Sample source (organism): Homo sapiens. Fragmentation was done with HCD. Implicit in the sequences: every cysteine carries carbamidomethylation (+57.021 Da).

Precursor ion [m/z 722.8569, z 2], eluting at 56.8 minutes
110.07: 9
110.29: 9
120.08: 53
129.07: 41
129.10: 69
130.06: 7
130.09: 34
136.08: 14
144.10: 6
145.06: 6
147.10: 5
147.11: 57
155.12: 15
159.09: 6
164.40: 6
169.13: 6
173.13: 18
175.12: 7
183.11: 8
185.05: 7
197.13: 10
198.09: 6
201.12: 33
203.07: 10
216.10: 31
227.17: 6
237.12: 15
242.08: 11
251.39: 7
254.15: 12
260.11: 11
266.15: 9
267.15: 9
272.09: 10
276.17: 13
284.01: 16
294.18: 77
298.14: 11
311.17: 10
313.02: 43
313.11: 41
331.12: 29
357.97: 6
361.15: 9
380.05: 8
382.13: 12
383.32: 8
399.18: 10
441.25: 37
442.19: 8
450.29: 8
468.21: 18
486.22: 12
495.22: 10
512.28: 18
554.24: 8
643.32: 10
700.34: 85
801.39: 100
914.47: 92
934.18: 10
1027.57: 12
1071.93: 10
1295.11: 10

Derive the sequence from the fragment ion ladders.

Charge 2+ and m/z 722.8569 put the neutral mass of the precursor at 1443.699 Da.

y ladder, starting at 19.018 for water plus a proton, read from the C-terminus:
y1 147.11: +128.09 = K
y2 294.18: +147.07 = F
y3 441.25: +147.07 = F
y4 512.28: +71.03 = A
y5 643.32: +131.04 = M
y6 700.34: +57.02 = G
y7 801.39: +101.05 = T
y8 914.47: +113.08 = L/I
Step from the last y ion to MH+: 530.24 = a gap, not read here

Stepping through the b ions from the N-terminus, beginning from a proton (1.007):
b ion 129.07: +128.06 = a gap (could be Q, or A + G, in either order)
b ion 216.10: +87.03 = S
b ion 331.12: +115.02 = D

Joining the ladders at b 331.12 and y 914.47: 200.12 = a gap (could be L/I + S, or T + V, in either order)

These singly charged ions give only part of the sequence: <128.06>SD<200.12>LTGMAFFK. Mass does not tell L from I, so L stands for either.

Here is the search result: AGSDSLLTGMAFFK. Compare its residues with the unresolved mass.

128.06 Da is AG, whose residues add up to 128.059.
200.12 Da is SL, whose residues add up to 200.116.
Total: 1443.707 Da calculated, 1443.699 Da from the precursor.

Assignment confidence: 99%
Ion assignments:
120.08: imm F
129.07: b(2)
129.10: y(1)-H2O
130.09: y(1)-NH3
145.06: int GS
147.11: y(1)
173.13: int SL-CO
183.11: int SL-H2O
185.05: int SD-H2O
198.09: b(3)-H2O
201.12: int SL
203.07: int SD
216.10: b(3)
227.17: int LL
260.11: int GMA
276.17: y(2)-H2O
294.18: y(2)
313.11: b(4)-H2O
331.12: b(4)
361.15: int TGMA
441.25: y(3)
512.28: y(4)
643.32: y(5)
700.34: y(6)
801.39: y(7)
914.47: y(8)